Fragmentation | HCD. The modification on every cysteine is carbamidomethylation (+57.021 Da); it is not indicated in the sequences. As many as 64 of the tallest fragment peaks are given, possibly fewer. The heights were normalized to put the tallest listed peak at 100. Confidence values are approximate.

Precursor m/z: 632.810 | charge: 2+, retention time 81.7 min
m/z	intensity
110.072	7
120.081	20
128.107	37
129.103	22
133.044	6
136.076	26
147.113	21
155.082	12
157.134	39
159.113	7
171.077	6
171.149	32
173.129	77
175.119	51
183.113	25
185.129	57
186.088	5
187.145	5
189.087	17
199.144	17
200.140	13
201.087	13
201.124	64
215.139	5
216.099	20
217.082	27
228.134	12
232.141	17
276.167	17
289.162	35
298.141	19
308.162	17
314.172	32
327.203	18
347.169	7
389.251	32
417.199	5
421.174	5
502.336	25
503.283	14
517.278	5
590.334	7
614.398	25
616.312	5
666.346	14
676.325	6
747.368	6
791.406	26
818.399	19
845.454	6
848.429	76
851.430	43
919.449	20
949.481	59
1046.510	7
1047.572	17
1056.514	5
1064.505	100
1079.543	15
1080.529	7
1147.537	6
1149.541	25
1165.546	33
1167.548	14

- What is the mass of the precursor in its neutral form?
  1263.605 Da = 2 × (m/z − 1.00728).

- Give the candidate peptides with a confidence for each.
  VTDTGCEILTR (90%)

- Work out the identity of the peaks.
  133.044 -> imm. C(cam) | 173.129 -> a2 | 175.119 -> y1 | 183.113 -> b2-H2O | 187.145 -> internal LT-CO | 189.087 -> internal TD-CO | 201.124 -> b2 | 215.139 -> internal LT | 217.082 -> internal TD | 276.167 -> y2 | 298.141 -> b3-H2O | 389.251 -> y3 | 417.199 -> b4 | 502.336 -> y4 | 791.406 -> y6 | 848.429 -> y7 | 949.481 -> y8 | 1064.505 -> y9 | 1147.537 -> y10-H2O | 1165.546 -> y10

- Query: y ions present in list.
  y1, y2, y3, y4, y6, y7, y8, y9 and y10.

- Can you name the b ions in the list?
  b2 and b4.